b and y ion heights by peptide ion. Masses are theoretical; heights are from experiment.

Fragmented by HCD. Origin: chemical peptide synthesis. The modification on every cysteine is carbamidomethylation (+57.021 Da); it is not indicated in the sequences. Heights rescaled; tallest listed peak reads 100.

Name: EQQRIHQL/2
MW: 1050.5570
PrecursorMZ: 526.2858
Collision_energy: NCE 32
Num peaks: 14
132.102 6 y1
258.108 5 b2
260.160 16 y2
396.709 38 b6++
397.219 25 y3
460.738 52 b7++
461.764 5 y7++
542.268 25 b4
655.352 27 b5
666.405 8 y5
792.411 100 b6
794.463 27 y6
920.470 4 b7
922.522 3 y7

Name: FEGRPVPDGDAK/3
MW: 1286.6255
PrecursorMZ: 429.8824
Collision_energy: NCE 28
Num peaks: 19
147.113 12 y1
218.150 50 y2
245.624 4 b4++
277.118 15 b2
294.150 7 b5++
301.643 16 y6++
333.177 1 y3
343.685 8 b6++
390.198 17 y4
392.211 1 b7++
490.241 7 b4
505.225 13 y5
506.265 100 y10++
535.749 2 b10++
570.786 88 y11++
587.294 2 b5
602.278 37 y6
686.362 25 b6
798.399 5 y8

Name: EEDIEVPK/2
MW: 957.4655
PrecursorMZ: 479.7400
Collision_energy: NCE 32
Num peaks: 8
147.113 15 y1
244.166 100 y2
259.092 3 b2
343.234 16 y3
472.277 27 y4
585.361 7 y5
700.388 21 y6
829.430 1 y7

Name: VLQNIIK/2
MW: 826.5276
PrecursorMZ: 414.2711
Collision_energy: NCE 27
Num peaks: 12
147.113 17 y1
213.160 30 b2
260.197 14 y2
308.195 1 y5++
341.218 6 b3
364.737 12 y6++
373.281 6 y3
455.261 3 b4
487.324 20 y4
568.345 3 b5
615.382 100 y5
728.466 58 y6

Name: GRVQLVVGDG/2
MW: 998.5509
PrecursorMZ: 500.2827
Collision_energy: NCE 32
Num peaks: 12
191.066 31 y2
214.130 2 b2
248.088 17 y3
277.674 6 b5++
327.208 6 b6++
347.156 12 y4
441.257 13 b4
554.341 47 b5
653.409 100 b6
752.478 48 b7
809.499 21 b8
924.526 1 b9

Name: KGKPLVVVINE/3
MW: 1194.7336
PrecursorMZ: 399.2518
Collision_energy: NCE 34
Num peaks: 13
148.060 89 y1
186.124 3 b2
262.103 16 y2
312.216 29 b6++
314.219 16 b3
361.750 100 b7++
411.284 31 b8++
467.826 1 b9++
524.355 14 b5
623.424 47 b6
722.492 87 b7
821.561 25 b8
934.645 2 b9

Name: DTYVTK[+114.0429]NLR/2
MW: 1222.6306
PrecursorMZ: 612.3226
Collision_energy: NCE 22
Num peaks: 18
175.119 9 y1
217.082 12 b2
288.203 4 y2
373.219 4 y5++
380.145 35 b3
402.246 14 y3
422.754 9 y6++
479.214 23 b4
504.285 66 y7++
554.809 11 y8++
580.261 8 b5
644.384 23 y4
745.432 100 y5
822.399 4 b6
844.500 58 y6
936.442 2 b7
1007.563 20 y7
1049.526 5 b8

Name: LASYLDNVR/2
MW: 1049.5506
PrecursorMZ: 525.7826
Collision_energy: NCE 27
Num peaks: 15
175.119 4 y1
185.128 43 b2
272.160 12 b3
308.674 2 y5++
388.230 7 y3
390.206 5 y6++
433.722 6 y7++
435.224 4 b4
469.241 2 y8++
503.257 35 y4
548.308 1 b5
616.341 56 y5
779.405 25 y6
866.437 100 y7
937.474 26 y8

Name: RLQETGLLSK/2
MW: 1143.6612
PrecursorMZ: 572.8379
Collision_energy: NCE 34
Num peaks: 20
147.113 30 y1
234.145 74 y2
270.192 1 b2
314.674 1 b5++
343.185 3 b6++
347.229 16 y3
398.251 3 b3
399.727 2 b7++
460.313 2 y4
499.785 3 b9++
517.334 2 y5
527.294 7 b4
618.382 4 y6
628.341 4 b5
685.363 53 b6
747.425 1 y7
798.447 100 b7
911.531 56 b8
988.567 2 y9
998.563 23 b9

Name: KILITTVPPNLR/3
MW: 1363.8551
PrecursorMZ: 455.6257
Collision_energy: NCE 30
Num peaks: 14
175.119 4 y1
250.153 4 y4++
288.203 1 y2
298.679 77 y5++
355.270 2 b3
402.246 2 y3
468.354 4 b4
499.299 36 y4
569.402 2 b5
596.352 100 y5
670.450 22 b6
695.420 2 y6
769.518 9 b7
796.468 1 y7